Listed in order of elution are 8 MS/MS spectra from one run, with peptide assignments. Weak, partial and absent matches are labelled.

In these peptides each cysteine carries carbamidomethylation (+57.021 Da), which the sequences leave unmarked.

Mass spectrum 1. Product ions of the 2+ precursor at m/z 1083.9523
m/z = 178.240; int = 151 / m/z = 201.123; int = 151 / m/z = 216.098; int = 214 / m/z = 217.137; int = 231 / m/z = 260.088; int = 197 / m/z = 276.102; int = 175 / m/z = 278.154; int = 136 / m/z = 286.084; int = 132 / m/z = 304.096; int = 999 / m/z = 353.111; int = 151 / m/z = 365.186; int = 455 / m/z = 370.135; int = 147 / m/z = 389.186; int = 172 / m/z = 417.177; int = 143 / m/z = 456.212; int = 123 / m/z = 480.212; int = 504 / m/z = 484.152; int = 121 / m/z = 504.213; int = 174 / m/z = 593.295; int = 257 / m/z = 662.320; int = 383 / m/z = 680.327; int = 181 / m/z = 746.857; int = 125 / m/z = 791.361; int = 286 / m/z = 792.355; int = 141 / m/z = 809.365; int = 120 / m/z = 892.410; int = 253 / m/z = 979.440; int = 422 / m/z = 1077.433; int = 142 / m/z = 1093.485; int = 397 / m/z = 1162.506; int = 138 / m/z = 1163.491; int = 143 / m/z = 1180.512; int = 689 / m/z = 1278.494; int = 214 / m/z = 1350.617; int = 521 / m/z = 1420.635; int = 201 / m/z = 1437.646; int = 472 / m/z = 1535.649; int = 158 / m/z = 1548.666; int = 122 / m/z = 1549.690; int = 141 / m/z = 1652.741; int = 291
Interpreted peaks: y(2) = 278.15, y(3) = 365.19, y(4) = 480.21, y(5) = 593.30, y(6) = 680.33, y(7) = 809.37, y(9) = 1077.43, y(11) = 1278.49, y(14) = 1535.65, b(3) = 304.10, b(4) = 417.18, b(5) = 504.21, y(6)-H2O = 662.32, y(7)-H2O = 791.36, y(7)-NH3 = 792.36, y(8)-H3PO4 = 892.41, y(9)-H3PO4 = 979.44, y(10)-H3PO4 = 1093.49, y(11)-H3PO4 = 1180.51, y(13)-H3PO4 = 1350.62, y(14)-H3PO4 = 1437.65, y(16)-H3PO4 = 1652.74, b(3)-H2O = 286.08, a(3) = 276.10, a(4) = 389.19, int IS = 201.12, int SQ = 216.10
Rank 1: GDMISQSGLSNST[+79.9663]ESLDSMK
P(correct): 0.70
Alternatives: GDMISQSGLSNSTES[+79.9663]LDSMK (0.15); GDMISQSGLSNS[+79.9663]TESLDSMK (0.10)
Localization is not certain.
Protein's organism: Mus musculus

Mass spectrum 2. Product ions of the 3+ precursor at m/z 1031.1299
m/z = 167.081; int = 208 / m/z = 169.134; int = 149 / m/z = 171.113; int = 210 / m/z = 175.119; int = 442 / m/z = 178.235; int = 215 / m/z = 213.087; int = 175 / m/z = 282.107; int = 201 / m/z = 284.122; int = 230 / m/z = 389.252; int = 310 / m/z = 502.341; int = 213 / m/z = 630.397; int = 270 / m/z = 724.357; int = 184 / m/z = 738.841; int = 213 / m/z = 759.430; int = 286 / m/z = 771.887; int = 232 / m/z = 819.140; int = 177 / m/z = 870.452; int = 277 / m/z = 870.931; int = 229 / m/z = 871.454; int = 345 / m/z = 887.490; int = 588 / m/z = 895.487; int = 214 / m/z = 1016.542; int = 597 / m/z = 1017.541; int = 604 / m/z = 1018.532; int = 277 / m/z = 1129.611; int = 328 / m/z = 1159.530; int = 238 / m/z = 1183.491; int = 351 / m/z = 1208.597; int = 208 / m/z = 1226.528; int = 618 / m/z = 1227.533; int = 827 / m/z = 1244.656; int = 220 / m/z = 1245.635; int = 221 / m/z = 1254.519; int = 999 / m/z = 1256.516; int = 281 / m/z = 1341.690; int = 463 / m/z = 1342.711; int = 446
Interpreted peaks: y(1) = 175.12, y(3) = 389.25, y(4) = 502.34, y(5) = 630.40, y(6) = 759.43, y(7) = 887.49, y(8) = 1016.54, y(9) = 1129.61, y(10) = 1244.66, y(11) = 1341.69, b(11) = 1183.49, b(12) = 1254.52, y(7)-NH3 = 870.45, a(12) = 1226.53, int PD = 213.09, y(8) isotope = 1017.54, a(12) isotope = 1227.53
Rank 1: YSEDSRETTGGAPTMS[+79.9663]PDLEQEQLTIR
P(correct): 0.80
Alternatives: YSEDSRETTGGAPT[+79.9663]MSPDLEQEQLTIR (0.10)
Localization is not certain.
Protein's organism: Mus musculus

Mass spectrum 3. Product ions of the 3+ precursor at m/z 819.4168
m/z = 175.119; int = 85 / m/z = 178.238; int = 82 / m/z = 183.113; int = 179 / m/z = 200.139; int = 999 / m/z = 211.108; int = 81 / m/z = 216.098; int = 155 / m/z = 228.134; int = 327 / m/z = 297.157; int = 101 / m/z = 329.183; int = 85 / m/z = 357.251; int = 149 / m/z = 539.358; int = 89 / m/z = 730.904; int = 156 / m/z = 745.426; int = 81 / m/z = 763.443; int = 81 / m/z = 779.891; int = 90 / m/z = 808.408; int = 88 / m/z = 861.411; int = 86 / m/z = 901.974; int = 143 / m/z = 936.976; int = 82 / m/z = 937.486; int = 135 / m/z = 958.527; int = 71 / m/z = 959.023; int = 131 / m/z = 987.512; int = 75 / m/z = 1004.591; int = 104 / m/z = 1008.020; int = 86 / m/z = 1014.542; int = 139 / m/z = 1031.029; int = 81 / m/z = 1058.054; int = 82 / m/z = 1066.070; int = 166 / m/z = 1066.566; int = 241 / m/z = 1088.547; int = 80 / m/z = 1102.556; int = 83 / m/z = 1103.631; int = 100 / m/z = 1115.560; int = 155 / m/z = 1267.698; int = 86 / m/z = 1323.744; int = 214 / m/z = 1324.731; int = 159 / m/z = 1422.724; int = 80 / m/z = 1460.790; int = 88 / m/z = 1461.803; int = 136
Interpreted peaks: y(3) = 357.25, y(7) = 861.41, y(9) = 1102.56, y(13)++ = 779.89, b(2) = 228.13, y(5)-H3PO4 = 539.36, y(7)-H3PO4 = 763.44, y(9)-H3PO4 = 1004.59, y(12)-H3PO4 = 1323.74, y(13)-H3PO4 = 1460.79, y(13)-H3PO4++ = 730.90, y(16)-H3PO4++ = 901.97, y(17)-H3PO4++ = 958.53, y(19)-H3PO4++ = 1066.07, b(2)-NH3 = 211.11, b(3)-H2O = 297.16, a(2) = 200.14, int SQ = 216.10, int LSQ = 329.18, y(17)-H3PO4++ isotope = 959.02, y(19)-H3PO4++ isotope = 1066.57, y(13)-H3PO4 isotope = 1461.80
Rank 1: NLSQIENVHGYVLQSHIS[+79.9663]PLK
P(correct): 0.85
Protein's organism: Mus musculus

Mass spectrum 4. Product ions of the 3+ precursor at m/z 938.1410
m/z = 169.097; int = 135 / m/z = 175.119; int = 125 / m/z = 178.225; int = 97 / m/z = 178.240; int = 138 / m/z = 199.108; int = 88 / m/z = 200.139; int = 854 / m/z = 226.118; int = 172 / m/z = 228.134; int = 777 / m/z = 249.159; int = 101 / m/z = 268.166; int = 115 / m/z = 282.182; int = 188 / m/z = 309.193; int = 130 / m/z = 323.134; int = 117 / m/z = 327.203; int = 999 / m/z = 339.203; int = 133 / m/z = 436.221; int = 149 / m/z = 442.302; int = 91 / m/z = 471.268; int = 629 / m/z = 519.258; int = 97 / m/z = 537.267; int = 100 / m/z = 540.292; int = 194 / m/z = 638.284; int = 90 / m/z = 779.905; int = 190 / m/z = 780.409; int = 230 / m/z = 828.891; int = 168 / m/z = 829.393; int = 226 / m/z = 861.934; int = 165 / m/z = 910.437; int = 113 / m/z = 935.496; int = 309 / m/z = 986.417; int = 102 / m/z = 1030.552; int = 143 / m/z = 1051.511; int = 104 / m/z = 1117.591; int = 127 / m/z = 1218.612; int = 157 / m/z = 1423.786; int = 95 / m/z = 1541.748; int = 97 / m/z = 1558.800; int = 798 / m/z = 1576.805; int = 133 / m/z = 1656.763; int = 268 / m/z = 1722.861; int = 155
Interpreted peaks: y(1) = 175.12, y(4) = 471.27, y(15) = 1656.76, y(15)++ = 828.89, b(2) = 228.13, b(3) = 327.20, y(5)-H3PO4 = 540.29, y(9)-H3PO4 = 1030.55, y(15)-H3PO4 = 1558.80, y(15)-H3PO4++ = 779.91, b(3)-H2O = 309.19, a(2) = 200.14, int PA = 169.10, int PQ = 226.12, int PAL = 282.18, int GPAL = 339.20, y(15)-H3PO4++ isotope = 780.41, y(15)++ isotope = 829.39
Rank 1: NLVLTNGPALYPAATTSFSQKS[+79.9663]PQAR
P(correct): 0.85
Protein's organism: Mus musculus

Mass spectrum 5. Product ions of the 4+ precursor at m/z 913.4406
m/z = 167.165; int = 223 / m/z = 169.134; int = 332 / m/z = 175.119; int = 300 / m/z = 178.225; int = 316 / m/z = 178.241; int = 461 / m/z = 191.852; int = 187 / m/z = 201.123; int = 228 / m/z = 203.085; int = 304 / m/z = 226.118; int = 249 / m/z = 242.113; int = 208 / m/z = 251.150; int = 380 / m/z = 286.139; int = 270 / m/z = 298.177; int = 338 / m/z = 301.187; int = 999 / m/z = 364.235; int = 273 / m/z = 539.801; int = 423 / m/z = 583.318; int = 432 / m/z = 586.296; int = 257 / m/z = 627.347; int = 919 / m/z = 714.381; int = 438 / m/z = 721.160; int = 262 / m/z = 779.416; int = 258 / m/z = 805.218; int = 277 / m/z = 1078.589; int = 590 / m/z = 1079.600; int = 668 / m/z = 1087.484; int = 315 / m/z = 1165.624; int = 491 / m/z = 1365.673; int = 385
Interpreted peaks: y(3) = 301.19, y(7) = 627.35, y(8) = 714.38, y(12) = 1078.59, y(12)++ = 539.80, y(13) = 1165.62, y(13)++ = 583.32, b(2) = 203.09, int VT = 201.12, int PGA = 226.12, int PGS = 242.11, int VAD = 286.14, int PVT = 298.18, y(12) isotope = 1079.60
Rank 1: AMVADNSVGDIES[+79.9663]PVTPSTPGSPPVSPGPLSPGATPGK
P(correct): 0.20
Alternatives: AMVADNSVGDIESPVTPSTPGS[+79.9663]PPVSPGPLSPGATPGK (0.10); AMVADNS[+79.9663]VGDIESPVTPSTPGSPPVSPGPLSPGATPGK (0.10); AMVADNSVGDIESPVT[+79.9663]PSTPGSPPVSPGPLSPGATPGK (0.05)
Localization is not certain.

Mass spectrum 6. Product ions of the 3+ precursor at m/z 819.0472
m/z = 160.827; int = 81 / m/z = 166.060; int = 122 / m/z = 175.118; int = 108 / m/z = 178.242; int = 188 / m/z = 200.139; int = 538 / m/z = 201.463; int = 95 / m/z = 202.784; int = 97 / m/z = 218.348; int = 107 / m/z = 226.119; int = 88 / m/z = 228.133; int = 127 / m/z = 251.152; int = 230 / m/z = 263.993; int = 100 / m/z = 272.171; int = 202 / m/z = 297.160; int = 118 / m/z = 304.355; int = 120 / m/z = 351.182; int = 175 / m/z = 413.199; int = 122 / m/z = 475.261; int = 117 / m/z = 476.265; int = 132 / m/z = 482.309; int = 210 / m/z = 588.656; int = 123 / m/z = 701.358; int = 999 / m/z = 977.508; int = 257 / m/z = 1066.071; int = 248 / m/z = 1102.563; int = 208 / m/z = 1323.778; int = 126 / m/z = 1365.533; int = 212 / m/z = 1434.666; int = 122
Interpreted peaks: y(1) = 175.12, y(4) = 475.26, y(6) = 701.36, y(6)++ = 351.18, y(8) = 977.51, b(12) = 1365.53
Rank 1: [-17.0265]-QNSATERADS[+79.9663]IEIYIPEAQTR
P(correct): 0.40
Alternatives: [-17.0265]-QNS[+79.9663]ATERADSIEIYIPEAQTR (0.30); [-17.0265]-QNSAT[+79.9663]ERADSIEIYIPEAQTR (0.20)
Localization is not certain.
Protein's organism: Mus musculus

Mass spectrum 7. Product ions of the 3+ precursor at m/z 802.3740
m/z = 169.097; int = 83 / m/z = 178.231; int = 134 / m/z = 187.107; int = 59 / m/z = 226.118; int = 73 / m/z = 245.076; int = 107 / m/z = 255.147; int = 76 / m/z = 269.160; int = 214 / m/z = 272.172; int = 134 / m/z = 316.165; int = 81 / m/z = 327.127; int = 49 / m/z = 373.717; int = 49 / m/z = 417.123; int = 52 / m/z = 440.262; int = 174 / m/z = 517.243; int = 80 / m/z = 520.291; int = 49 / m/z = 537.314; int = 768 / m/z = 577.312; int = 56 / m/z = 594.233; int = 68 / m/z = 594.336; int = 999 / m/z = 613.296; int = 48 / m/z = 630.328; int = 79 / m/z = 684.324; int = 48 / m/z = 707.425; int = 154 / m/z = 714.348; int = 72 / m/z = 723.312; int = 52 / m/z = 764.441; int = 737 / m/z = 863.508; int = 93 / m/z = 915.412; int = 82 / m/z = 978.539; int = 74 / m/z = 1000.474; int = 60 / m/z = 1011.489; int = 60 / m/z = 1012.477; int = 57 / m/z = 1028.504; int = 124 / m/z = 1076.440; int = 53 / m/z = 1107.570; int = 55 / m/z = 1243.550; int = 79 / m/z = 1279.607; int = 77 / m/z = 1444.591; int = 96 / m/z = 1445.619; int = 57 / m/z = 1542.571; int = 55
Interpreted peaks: y(2) = 272.17, y(4) = 440.26, y(5) = 537.31, y(5)++ = 269.16, y(6) = 594.34, y(7) = 707.43, y(8) = 764.44, y(9) = 863.51, y(10) = 978.54, y(11) = 1107.57, b(5) = 517.24, b(6) = 630.33, y(2)-NH3 = 255.15, y(5)-NH3 = 520.29, y(6)-NH3 = 577.31, b(6)-NH3 = 613.30, b(9)-H3PO4 = 915.41, b(10)-H3PO4 = 1028.50, int PA = 169.10, int DE = 245.08, int PAF = 316.17, int GDED = 417.12
Rank 1: NSPAFLS[+79.9663]TDLGDEDVGLGPPAPR
P(correct): 0.55
Alternatives: NSPAFLST[+79.9663]DLGDEDVGLGPPAPR (0.40)
Localization is not certain.
Protein's organism: Mus musculus

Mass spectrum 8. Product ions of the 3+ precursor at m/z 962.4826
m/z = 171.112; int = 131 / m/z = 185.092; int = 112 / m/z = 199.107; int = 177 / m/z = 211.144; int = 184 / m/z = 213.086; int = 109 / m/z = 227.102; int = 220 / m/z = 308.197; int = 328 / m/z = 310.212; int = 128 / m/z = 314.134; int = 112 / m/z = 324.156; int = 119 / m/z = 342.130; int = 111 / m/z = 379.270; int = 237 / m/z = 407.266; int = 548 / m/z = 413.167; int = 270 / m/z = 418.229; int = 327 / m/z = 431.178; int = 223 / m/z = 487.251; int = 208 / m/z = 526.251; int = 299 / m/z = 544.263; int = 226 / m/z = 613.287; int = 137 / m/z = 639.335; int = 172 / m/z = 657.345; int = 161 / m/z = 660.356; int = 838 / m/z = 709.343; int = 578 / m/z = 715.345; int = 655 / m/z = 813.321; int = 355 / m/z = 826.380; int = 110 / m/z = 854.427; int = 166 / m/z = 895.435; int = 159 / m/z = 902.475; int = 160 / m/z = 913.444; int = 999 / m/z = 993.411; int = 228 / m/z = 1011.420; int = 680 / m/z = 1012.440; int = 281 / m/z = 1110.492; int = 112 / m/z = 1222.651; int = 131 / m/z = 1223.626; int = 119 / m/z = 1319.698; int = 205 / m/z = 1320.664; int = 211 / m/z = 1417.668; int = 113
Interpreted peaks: y(4) = 418.23, y(7) = 813.32, y(9) = 1011.42, y(10) = 1110.49, y(13) = 1417.67, y(13)++ = 709.34, b(4) = 431.18, b(5) = 544.26, b(6) = 657.35, y(5)-H3PO4 = 487.25, y(7)-H3PO4 = 715.35, y(9)-H3PO4 = 913.44, y(9)-H2O = 993.41, y(12)-H3PO4 = 1222.65, y(13)-H3PO4 = 1319.70, y(13)-H3PO4++ = 660.36, b(2)-H2O = 213.09, b(3)-H2O = 342.13, b(4)-H2O = 413.17, b(5)-H2O = 526.25, b(6)-H2O = 639.34, b(8)-H2O = 854.43, int IG = 171.11, int SP = 185.09, int PT = 199.11, int PL = 211.14, int PE = 227.10, int PPL = 308.20, int PLV = 310.21, int SPE = 314.13, int PEP = 324.16, int PPLV = 407.27
Rank 1: ETEALLQSIGISPEPPLVPTPMS[+79.9663]PSSK
P(correct): 0.90
Protein's organism: Mus musculus

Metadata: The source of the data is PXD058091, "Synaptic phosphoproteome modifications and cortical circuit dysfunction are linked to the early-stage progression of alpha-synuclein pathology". The specimen is from Mus musculus. Recorded for this sample: strain: C57; material: sensorimotor cortex homogenate; treatment: alpha-synuclein preformed fibrils; time: 3 months post-injection; extract: phosphopeptide enrichment (PolyMAC). Digest: trypsin. Fragmentation by HCD; spectra measured on Orbitrap Fusion Lumos.